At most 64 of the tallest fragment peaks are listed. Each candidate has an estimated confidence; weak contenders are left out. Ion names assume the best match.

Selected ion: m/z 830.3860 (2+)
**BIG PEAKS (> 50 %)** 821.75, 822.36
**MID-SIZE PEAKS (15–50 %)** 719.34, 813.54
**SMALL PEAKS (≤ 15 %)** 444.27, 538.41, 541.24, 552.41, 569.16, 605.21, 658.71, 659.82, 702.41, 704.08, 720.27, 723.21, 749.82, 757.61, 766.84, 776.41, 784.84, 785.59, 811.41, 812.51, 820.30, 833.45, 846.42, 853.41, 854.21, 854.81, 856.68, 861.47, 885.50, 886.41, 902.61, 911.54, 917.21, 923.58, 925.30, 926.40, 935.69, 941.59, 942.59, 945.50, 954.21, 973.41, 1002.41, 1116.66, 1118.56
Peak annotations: y3 (444.27) | y5 (719.34) | y7 (945.50) | y9 (1116.66) | y11²⁺ (658.71) | b9 (941.59) | y4-H2O (541.24) | b8-NH3 (811.41) | b9-H2O (923.58) | prec-H2O²⁺ (821.75) | prec-NH3²⁺ (822.36) | y5 iso1 (720.27)
Likeliest peptide: LTEAENGLIC(cam)DHC(cam)K
ID confidence: firm
Mods: carbamidomethylation on C10 and carbamidomethylation on C13; Molecular formula: C67H110N20O25S2; Precursor mass error: +11.0 ppm; Explained intensity: 53%; Cleavages seen: 5 of 13; Taxon: Desulfococcus multivorans; Measured neutral mass: 1658.757 Da

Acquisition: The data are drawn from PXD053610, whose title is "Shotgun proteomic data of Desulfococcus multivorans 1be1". Sample from Desulfococcus multivorans DSM 2059. Conditions of this sample: strain: 1be1 (DSM 2059); material: cells; extract: whole-cell lysate, tryptic digest (soluble proteins, shotgun). The proteins were cleaved with trypsin. Instrument for these spectra: Bruker Daltonics amaZon series. Low-resolution MS/MS; allow 0.5 m/z on fragment masses.